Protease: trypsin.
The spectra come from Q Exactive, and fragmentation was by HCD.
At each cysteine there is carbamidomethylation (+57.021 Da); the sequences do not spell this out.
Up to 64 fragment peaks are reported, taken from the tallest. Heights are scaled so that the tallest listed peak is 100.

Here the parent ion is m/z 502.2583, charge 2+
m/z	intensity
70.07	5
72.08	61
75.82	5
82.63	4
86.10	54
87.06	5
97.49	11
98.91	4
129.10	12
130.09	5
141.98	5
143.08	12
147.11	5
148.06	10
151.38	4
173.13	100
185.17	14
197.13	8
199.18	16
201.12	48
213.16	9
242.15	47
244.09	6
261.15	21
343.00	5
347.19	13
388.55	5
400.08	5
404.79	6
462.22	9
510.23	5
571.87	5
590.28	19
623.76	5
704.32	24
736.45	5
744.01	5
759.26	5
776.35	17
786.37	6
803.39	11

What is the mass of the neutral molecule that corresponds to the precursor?
The neutral mass is 1002.502 Da, from (m/z − 1.00728) × 2.

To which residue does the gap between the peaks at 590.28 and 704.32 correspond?
The gap amounts to 114.04; the matching residue is asparagine (N) at residue mass 114.04.

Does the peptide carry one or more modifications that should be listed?
No modification to report.

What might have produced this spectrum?
- SLVNGADAEK, 99%

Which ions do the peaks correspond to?
72.08 is immonium V | 86.10 is immonium L/I | 87.06 is immonium N | 129.10 is y1-H2O | 130.09 is y1-NH3 | 147.11 is y1 | 173.13 is a2 | 185.17 is int. LV-CO | 201.12 is b2 | 213.16 is int. LV | 244.09 is int. GAD | 347.19 is y3 | 462.22 is y4 | 590.28 is y6 | 704.32 is y7 | 786.37 is y8-NH3 | 803.39 is y8

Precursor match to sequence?
Theoretical m/z = 502.2564, thus error = +3.8 ppm.